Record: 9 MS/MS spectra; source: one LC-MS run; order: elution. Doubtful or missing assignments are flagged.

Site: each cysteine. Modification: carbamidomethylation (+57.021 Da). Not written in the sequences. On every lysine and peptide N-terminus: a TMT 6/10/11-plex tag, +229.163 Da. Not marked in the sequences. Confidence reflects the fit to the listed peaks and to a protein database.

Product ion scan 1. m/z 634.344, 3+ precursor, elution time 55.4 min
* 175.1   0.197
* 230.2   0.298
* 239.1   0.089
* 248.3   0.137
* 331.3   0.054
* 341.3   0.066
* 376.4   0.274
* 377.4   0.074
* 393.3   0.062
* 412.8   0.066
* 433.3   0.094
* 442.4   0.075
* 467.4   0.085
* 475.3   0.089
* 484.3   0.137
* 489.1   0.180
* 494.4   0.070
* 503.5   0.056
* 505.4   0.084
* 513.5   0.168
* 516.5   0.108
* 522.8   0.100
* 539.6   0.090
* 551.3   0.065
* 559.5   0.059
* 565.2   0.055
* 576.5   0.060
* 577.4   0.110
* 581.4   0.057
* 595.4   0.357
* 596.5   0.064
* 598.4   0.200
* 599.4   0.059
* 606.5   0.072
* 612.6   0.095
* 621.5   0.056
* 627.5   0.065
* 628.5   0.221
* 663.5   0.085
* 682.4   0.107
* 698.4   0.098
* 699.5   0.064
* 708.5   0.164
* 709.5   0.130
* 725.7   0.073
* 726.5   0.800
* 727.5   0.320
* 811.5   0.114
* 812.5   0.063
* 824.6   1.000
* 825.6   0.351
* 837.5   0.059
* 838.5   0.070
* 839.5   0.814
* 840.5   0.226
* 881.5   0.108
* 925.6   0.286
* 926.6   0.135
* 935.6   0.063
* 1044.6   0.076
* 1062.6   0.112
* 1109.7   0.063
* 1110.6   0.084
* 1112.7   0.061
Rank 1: YTTMIHTPENPVIR, near certain
Mods: only the fixed ones | Elemental formula: C82[13C]4H138N21[15N]O24S | Matched intensity: 66% | Protein match: Lanosterol 14-alpha demethylase (CYP51A1, Q16850) | Residues: 490-503 | Taxon: Homo sapiens
Peak annotations:
- 175.1: y1+
- 393.3: b1+
- 412.8: y7++
- 467.4: y4-NH3+
- 484.3: y4+
- 489.1: b6++
- 494.4: b2+
- 522.8: y9-H2O++
- 539.6: b7++
- 577.4: b3-H2O+
- 581.4: y5-NH3+
- 595.4: b3+
- 596.5: b3+ iso1
- 598.4: y5+
- 599.4: y5+ iso1
- 628.5: p-H2O+++
- 708.5: b4-H2O+
- 726.5: b4+
- 727.5: y6+
- 811.5: a5+
- 824.6: y7+
- 825.6: y7+ iso1
- 839.5: b5+
- 840.5: b5+ iso1
- 925.6: y8+
- 926.6: y8+ iso1
- 1044.6: y9-H2O+
- 1062.6: y9+

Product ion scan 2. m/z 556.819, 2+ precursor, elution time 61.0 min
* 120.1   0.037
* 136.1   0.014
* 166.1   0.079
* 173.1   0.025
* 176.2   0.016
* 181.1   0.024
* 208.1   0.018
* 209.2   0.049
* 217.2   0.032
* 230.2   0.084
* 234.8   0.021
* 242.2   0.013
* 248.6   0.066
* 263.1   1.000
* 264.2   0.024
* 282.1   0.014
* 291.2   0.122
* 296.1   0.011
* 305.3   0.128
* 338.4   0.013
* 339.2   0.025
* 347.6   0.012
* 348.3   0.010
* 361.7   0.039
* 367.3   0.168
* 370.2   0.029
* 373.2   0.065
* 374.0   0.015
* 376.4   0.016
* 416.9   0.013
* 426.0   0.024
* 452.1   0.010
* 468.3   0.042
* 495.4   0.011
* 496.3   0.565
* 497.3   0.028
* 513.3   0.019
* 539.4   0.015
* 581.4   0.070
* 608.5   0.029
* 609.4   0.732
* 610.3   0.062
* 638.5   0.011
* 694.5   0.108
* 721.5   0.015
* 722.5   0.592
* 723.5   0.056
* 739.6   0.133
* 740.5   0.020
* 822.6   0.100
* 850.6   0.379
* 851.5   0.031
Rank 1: HELLQPF, near certain
Mods: only the fixed ones | Elemental formula: C50[13C]4H82N11[15N]O13 | Matched intensity: 79% | Protein match: Proliferation-associated protein 2G4 (PA2G4, Q9UQ80) | Residues: 299-305 | Taxon: Homo sapiens
Peak annotations:
- 120.1: Imm-F
- 166.1: y1+
- 263.1: y2+
- 339.2: a1+
- 367.3: b1+
- 373.2: y3-H2O+
- 374.0: y3-H2O+ iso1
- 468.3: a2+
- 496.3: b2+
- 497.3: b2+ iso1
- 581.4: a3+
- 609.4: b3+
- 610.3: b3+ iso1
- 694.5: a4+
- 722.5: b4+
- 723.5: b4+ iso1
- 822.6: a5+
- 850.6: b5+
- 851.5: b5+ iso1

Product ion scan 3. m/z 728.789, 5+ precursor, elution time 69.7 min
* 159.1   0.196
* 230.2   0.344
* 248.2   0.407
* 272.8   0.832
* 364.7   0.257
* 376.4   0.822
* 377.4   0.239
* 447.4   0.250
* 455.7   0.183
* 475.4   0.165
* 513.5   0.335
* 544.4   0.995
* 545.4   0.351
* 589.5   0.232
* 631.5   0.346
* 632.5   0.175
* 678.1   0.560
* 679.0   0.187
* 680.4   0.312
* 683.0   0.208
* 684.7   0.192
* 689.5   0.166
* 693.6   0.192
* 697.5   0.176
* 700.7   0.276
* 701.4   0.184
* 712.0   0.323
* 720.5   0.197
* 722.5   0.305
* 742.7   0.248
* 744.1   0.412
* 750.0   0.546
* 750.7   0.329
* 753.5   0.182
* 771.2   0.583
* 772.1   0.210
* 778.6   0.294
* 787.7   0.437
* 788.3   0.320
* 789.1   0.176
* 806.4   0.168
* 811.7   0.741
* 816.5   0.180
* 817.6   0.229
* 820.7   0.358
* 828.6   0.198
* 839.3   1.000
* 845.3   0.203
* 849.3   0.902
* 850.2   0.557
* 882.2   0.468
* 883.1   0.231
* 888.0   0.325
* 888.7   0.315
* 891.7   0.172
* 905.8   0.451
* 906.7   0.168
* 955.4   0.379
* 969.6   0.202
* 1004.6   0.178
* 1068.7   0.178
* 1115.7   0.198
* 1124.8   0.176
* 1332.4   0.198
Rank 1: RPTPN(deam)DDTLDEGVGLVHSNIATEHIPSPAK, long shot; RPTPNDDTLDEGVGLVHSNIATEHIPSPAK with an M+1 precursor, long shot
Peak annotations for the first candidate:
- 272.8: y3++
- 376.4: y1+
- 377.4: y1+ iso1
- 447.4: y2+
- 544.4: y3+
- 545.4: y3+ iso1
- 631.5: y4+
- 632.5: y4+ iso1
- 700.7: y18+++
- 778.6: b5-H2O+
- 811.7: b21+++
- 845.3: b22+++
- 905.8: b15++
- 955.4: b16++
- 1115.7: b19-H2O++
- 1124.8: b19++

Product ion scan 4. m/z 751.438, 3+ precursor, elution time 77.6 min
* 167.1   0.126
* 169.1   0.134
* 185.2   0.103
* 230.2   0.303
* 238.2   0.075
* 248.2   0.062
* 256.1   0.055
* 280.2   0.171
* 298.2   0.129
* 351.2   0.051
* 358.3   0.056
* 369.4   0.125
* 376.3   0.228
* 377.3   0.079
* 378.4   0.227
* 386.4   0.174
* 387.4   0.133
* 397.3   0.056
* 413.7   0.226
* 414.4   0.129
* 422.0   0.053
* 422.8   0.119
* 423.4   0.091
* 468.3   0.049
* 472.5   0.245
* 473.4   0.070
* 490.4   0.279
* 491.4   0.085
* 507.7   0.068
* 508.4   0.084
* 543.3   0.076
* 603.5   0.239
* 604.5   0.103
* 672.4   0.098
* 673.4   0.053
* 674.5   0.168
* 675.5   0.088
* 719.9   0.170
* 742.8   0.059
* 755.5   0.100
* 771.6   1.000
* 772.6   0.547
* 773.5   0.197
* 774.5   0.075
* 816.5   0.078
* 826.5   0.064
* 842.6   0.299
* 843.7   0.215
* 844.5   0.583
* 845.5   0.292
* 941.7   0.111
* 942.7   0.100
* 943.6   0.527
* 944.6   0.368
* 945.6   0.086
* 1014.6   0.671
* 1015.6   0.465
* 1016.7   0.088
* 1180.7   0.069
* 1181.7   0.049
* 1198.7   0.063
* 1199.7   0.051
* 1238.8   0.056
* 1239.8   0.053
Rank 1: QGQETAVAPSLVAPALNK, near certain
Mods: only the fixed ones | Elemental formula: C94[13C]8H172N24[15N]2O30 | Matched intensity: 68% | Protein match: Microtubule-associated protein RP/EB family member 1 (MAPRE1, Q15691) | Residues: 131-148 | Taxon: Homo sapiens
Peak annotations:
- 358.3: b1+
- 376.3: y1+
- 377.3: y1+ iso1
- 386.4: y5++
- 397.3: b2-H2O+
- 422.0: y6++
- 422.8: b6++
- 472.5: b7++ or y2-H2O+
- 490.4: y2+
- 491.4: y2+ iso1
- 543.3: b3+
- 603.5: y3+
- 604.5: y3+ iso1
- 672.4: b4+
- 673.4: b4+ iso1
- 674.5: y4+
- 675.5: y4+ iso1
- 755.5: b5-H2O+
- 771.6: y5+
- 772.6: y5+ iso1
- 826.5: b6-H2O+
- 842.6: y6+
- 844.5: b6+
- 845.5: b6+ iso1
- 941.7: y7+
- 943.6: b7+
- 944.6: b7+ iso1
- 1014.6: b8+
- 1015.6: b8+ iso1
- 1180.7: b10-H2O+
- 1198.7: b10+
- 1199.7: b10+ iso1
- 1238.8: y10+
- 1239.8: y10+ iso1

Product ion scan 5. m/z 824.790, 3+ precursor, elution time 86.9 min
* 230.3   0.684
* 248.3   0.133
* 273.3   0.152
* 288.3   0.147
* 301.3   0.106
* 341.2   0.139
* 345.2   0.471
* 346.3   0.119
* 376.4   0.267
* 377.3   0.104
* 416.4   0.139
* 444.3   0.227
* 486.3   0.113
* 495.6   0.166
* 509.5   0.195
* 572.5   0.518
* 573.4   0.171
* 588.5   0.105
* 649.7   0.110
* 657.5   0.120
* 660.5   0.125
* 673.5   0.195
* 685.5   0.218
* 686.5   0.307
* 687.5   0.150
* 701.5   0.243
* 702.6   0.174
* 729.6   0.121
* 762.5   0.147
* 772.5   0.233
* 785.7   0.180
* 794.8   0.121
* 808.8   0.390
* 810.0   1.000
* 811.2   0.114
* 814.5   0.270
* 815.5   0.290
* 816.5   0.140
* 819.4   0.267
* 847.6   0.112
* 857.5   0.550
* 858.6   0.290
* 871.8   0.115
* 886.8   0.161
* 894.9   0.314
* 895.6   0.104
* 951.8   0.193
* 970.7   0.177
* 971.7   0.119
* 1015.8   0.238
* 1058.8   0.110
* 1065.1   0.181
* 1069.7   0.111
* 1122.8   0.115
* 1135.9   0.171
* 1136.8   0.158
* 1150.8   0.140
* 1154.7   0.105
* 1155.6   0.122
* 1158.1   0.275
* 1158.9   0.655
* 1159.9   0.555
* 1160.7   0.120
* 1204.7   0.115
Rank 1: DVQIGDIVT(fo)VGECRPLSK, very likely
Mods: formylation on T9 | Elemental formula: C101[13C]8H184N26[15N]2O34S | Matched intensity: 31% | Protein match: Small ribosomal subunit protein uS17 (RPS11, P62280) | Residues: 119-136 | Taxon: Homo sapiens
Peak annotations:
- 345.2: b1+
- 376.4: y1+
- 416.4: a2+
- 444.3: b2+
- 572.5: b3+
- 573.4: b3+ iso1
- 588.5: y8++
- 649.7: b10++
- 657.5: a4+
- 673.5: y4+
- 685.5: b4+
- 808.8: y12++
- 857.5: b6+
- 858.6: b6+ iso1
- 894.9: y14++
- 970.7: b7+
- 1069.7: b8+

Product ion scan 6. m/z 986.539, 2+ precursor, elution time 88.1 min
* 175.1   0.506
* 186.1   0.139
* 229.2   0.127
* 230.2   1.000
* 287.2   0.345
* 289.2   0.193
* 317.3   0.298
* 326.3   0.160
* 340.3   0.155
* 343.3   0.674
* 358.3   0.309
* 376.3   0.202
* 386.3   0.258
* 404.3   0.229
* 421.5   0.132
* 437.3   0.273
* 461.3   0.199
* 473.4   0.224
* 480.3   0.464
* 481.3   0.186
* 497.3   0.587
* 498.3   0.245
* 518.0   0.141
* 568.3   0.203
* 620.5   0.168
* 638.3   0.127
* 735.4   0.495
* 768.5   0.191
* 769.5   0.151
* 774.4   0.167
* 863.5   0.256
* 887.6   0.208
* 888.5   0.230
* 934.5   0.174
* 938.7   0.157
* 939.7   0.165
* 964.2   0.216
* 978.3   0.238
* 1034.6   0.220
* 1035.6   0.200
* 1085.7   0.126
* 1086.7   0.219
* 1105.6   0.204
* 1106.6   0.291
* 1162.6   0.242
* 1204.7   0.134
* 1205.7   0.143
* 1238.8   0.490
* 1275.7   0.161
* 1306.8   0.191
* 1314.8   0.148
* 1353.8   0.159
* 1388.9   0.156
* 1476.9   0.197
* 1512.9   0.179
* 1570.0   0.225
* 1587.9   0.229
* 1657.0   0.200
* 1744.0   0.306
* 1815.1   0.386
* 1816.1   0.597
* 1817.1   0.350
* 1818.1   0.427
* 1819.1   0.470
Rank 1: SSGPTS(fo)LFAVTVAPPGAR, toss-up; SSGPT(fo)SLFAVTVAPPGAR, long shot
Protein match: Heterogeneous nuclear ribonucleoprotein U (HNRNPU, Q00839) | Residues: 187-204 | Taxon: Homo sapiens
Peak annotations for the first candidate:
- 175.1: y1+
- 229.2: y2-NH3+
- 289.2: a1+
- 317.3: b1+
- 376.3: a2+
- 386.3: b2-H2O+
- 404.3: b2+
- 461.3: b3+
- 480.3: y5-NH3+
- 481.3: y5-NH3+ iso1
- 497.3: y5+
- 498.3: y5+ iso1
- 568.3: y6+
- 768.5: y8+
- 774.4: b6+
- 887.6: b7+
- 938.7: y10+
- 1034.6: b8+
- 1085.7: y11+
- 1105.6: b9+
- 1204.7: b10+

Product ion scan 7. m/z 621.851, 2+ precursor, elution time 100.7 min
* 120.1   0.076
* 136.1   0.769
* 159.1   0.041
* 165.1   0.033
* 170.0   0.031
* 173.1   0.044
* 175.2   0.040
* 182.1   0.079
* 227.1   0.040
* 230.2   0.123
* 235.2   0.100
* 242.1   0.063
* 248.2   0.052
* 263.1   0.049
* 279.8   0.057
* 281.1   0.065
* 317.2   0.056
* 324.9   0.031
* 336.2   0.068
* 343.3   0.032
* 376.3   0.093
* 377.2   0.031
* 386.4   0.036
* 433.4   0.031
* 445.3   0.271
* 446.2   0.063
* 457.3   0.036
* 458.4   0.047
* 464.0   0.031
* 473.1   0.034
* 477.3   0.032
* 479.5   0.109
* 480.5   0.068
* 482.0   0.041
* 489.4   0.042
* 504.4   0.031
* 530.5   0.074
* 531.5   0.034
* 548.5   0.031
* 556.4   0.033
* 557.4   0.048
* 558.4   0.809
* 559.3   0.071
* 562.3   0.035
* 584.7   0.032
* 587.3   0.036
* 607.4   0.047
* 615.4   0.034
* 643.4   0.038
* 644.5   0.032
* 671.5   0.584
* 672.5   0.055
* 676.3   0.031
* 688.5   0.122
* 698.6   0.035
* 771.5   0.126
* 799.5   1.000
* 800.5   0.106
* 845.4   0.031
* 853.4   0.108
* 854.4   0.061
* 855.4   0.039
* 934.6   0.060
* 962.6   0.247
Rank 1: SQLLQYVY, near certain
Mods: only the fixed ones | Elemental formula: C56[13C]4H92N11[15N]O16 | Matched intensity: 65% | Protein match: DNA replication licensing factor MCM4 (MCM4, P33991) | Residues: 517-524 | Taxon: Homo sapiens
Peak annotations:
- 136.1: Imm-Y
- 182.1: y1+
- 281.1: y2+
- 317.2: b1+
- 445.3: b2+
- 446.2: b2+ iso1
- 558.4: b3+
- 559.3: b3+ iso1
- 643.4: a4+
- 671.5: b4+
- 672.5: b4+ iso1
- 771.5: a5+
- 799.5: b5+
- 800.5: b5+ iso1
- 934.6: a6+
- 962.6: b6+

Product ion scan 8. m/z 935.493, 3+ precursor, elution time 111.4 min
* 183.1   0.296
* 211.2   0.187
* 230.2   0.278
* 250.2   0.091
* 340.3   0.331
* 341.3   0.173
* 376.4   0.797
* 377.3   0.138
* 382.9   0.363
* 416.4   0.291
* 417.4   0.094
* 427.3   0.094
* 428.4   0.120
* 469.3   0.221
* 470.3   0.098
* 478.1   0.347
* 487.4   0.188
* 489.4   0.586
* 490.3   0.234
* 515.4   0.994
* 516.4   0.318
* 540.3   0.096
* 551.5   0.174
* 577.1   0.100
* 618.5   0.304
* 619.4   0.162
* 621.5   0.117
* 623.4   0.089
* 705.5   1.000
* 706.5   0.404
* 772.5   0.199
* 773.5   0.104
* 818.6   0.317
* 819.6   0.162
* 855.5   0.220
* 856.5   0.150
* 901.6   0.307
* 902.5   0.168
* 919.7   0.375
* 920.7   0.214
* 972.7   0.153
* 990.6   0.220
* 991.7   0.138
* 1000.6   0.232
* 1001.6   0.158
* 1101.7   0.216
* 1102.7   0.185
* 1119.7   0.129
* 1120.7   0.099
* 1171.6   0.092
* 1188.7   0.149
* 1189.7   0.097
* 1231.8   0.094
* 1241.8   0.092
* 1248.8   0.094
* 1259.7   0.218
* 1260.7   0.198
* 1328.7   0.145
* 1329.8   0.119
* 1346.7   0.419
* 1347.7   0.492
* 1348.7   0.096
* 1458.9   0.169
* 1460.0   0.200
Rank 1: GEVPCTVT(fo)SASPLEEATLSELK, toss-up; GEVPCT(fo)VTSASPLEEATLSELK, toss-up; GEVPCTVTS(fo)ASPLEEATLSELK, long shot
Protein match: ATP synthase peripheral stalk subunit OSCP, mitochondrial (ATP5PO, P48047) | Residues: 137-158 | Taxon: Homo sapiens
Peak annotations for the first candidate:
- 376.4: y1+
- 377.3: y1+ iso1
- 416.4: b2+
- 417.4: b2+ iso1
- 487.4: a3+
- 489.4: y2+
- 490.3: y2+ iso1
- 515.4: b3+
- 516.4: b3+ iso1
- 551.5: b8++ or y8-H2O++
- 618.5: y3+
- 619.4: y3+ iso1
- 705.5: y4+
- 706.5: y4+ iso1
- 772.5: b5+
- 818.6: y5+
- 819.6: y5+ iso1
- 855.5: b6-H2O+
- 856.5: b6-H2O+ iso1
- 919.7: y6+
- 920.7: y6+ iso1
- 972.7: b7+ or y7-H2O+
- 990.6: y7+
- 991.7: y7+ iso1
- 1101.7: b8+
- 1119.7: y8+
- 1120.7: y8+ iso1
- 1188.7: b9+
- 1189.7: b9+ iso1
- 1241.8: b10-H2O+
- 1248.8: y9+
- 1259.7: b10+
- 1260.7: b10+ iso1
- 1328.7: b11-H2O+
- 1329.8: b11-H2O+ iso1
- 1346.7: b11+
- 1458.9: y11+

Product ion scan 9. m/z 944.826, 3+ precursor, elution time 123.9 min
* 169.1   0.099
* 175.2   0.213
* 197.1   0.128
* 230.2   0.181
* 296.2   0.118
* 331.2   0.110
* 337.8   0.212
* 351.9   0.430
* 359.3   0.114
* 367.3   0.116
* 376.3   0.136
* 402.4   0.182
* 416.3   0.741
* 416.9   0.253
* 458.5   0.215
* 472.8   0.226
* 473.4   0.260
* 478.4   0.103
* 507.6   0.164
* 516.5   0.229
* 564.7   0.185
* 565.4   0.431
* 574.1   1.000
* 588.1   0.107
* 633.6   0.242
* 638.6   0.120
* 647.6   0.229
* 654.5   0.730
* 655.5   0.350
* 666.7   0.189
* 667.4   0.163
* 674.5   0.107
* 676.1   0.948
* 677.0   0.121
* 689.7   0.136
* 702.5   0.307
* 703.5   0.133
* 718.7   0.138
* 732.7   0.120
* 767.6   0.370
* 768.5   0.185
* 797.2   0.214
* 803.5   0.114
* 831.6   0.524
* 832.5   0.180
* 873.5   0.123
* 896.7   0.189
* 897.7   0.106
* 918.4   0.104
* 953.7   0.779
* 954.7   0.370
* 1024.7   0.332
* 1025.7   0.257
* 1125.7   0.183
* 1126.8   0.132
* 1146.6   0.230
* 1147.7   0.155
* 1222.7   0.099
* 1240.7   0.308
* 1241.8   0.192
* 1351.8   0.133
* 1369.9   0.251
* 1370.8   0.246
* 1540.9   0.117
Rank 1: TFSHELSDFGLES(fo)TAGEIPVVAIR, very likely; TFSHELSDFGLEST(fo)AGEIPVVAIR, long shot
Mods: formylation on S13 | Elemental formula: C124[13C]4H199N30[15N]O41 | Matched intensity: 77% | Protein match: Protein disulfide-isomerase A3 (PDIA3, P30101) | Residues: 306-329 | Taxon: Homo sapiens
Peak annotations for the first candidate:
- 175.2: y1+
- 331.2: b1+
- 351.9: b4++
- 359.3: y3+
- 416.3: b5++
- 458.5: y4+
- 472.8: b6++
- 478.4: b2+
- 516.5: b7++
- 565.4: b3+
- 574.1: b8++
- 647.6: b9++
- 654.5: y6+
- 655.5: y6+ iso1
- 674.5: a4+
- 676.1: b10++
- 702.5: b4+
- 703.5: b4+ iso1
- 732.7: b11++
- 767.6: y7+
- 768.5: y7+ iso1
- 797.2: b12++
- 803.5: a5+
- 831.6: b5+
- 832.5: b5+ iso1
- 896.7: y8+
- 897.7: y8+ iso1
- 953.7: y9+
- 954.7: y9+ iso1
- 1024.7: y10+
- 1025.7: y10+ iso1
- 1125.7: y11+
- 1126.8: y11+ iso1
- 1146.6: b8+
- 1147.7: b8+ iso1
- 1222.7: y12-H2O+
- 1240.7: y12+
- 1241.8: y12+ iso1
- 1351.8: y13-H2O+
- 1369.9: y13+
- 1370.8: y13+ iso1

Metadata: In terms of species, the sample is from Homo sapiens. Enzymatic digestion was performed using trypsin. Data were collected with HCD fragmentation on Orbitrap Fusion. Expect fragment mass errors of up to 0.5 m/z.